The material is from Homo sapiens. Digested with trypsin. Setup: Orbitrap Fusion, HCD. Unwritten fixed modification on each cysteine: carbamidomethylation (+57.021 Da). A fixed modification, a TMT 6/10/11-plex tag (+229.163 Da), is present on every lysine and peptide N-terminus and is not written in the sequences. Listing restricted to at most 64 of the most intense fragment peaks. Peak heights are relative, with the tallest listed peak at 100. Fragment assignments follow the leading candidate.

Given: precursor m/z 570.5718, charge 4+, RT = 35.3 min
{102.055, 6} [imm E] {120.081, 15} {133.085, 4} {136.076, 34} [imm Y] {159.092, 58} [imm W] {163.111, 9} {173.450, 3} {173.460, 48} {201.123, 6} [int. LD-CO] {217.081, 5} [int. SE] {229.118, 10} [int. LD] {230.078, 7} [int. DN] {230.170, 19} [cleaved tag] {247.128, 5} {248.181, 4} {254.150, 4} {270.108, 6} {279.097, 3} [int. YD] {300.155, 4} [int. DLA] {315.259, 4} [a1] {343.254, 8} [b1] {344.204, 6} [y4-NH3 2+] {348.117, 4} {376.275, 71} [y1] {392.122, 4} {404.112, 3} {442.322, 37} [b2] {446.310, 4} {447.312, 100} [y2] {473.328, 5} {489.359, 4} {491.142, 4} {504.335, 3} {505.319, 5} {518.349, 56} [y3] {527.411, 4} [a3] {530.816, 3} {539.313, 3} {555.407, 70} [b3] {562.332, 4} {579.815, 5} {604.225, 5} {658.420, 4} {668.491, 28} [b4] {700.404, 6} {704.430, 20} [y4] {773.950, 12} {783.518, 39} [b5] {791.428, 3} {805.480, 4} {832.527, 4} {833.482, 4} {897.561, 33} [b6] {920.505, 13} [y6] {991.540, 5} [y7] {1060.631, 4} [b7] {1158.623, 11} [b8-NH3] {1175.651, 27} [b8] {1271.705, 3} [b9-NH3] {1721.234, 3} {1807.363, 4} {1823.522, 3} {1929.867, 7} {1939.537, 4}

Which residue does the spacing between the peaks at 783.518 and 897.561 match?
The spacing comes out at 114.043. That corresponds to asparagine (N), residue mass 114.043.

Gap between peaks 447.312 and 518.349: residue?
Spacing 71.037 -> alanine (A), residue mass 71.037.

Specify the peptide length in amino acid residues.
Number of residues: 16.

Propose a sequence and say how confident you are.
LVILDNYDLASEWAAK
Confidence: confident